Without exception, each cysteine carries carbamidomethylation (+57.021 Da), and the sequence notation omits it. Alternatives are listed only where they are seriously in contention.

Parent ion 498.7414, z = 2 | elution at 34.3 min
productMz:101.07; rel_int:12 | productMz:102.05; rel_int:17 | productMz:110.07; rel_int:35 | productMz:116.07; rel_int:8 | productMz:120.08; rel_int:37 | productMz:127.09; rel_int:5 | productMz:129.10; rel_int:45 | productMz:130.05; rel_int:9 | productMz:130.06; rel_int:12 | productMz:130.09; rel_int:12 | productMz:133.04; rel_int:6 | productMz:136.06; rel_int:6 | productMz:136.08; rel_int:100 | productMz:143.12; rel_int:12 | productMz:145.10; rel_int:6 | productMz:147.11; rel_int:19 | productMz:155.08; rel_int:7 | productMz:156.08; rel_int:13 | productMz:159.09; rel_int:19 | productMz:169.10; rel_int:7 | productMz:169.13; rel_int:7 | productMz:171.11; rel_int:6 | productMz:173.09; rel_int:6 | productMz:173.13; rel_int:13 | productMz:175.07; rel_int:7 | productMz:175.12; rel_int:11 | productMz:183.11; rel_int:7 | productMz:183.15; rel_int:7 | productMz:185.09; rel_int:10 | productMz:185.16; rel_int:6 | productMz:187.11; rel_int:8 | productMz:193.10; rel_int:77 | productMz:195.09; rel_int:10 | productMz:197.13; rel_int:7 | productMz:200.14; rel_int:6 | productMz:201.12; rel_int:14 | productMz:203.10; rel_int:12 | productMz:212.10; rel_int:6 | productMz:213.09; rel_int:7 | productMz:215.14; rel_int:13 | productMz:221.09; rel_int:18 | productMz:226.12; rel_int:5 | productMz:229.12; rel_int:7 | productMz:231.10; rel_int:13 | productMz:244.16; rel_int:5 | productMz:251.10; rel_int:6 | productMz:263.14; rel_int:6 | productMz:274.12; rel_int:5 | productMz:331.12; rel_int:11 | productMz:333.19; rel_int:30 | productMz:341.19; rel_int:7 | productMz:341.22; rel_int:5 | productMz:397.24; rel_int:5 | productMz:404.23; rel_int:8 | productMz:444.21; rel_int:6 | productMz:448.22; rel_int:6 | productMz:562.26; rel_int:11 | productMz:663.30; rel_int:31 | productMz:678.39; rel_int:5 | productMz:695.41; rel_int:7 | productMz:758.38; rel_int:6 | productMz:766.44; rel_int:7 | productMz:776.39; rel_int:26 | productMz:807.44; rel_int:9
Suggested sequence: GYLTNDWK (prob. 0.99)
Formula: C46H65N11O14 | Precursor mass error: -3.0 ppm | Share of listed intensity explained: 50% | Bond coverage: 6 of 7 | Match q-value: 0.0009 | From protein: Homogentisate 1,2-dioxygenase (LOC116303950, A0A6P8IQS8) | Residues: 77-84 | Precursor neutral mass: 995.468 Da | Termini: one end was not made by the enzyme | Order not shown by the fragments: G1-Y2
Labelled peaks: {"y1-18": 129.10, "y1-17": 130.09, "Y immonium": 136.08, "y1": 147.11, "W immonium": 159.09, "a2": 193.10, "int LT-18": 197.13, "int LT": 215.14, "b2": 221.09, "int TND": 331.12, "y2": 333.19, "int LTND": 444.21, "y3": 448.22, "y4": 562.26, "y5": 663.30, "y6-18": 758.38, "y6": 776.39}

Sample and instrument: This one is from Actinia fragacea. Recorded for this sample: extract: SDT buffer protein extract, trypsin digest. The protease here was trypsin. The spectra come from Q Exactive HF, and fragmentation was by HCD.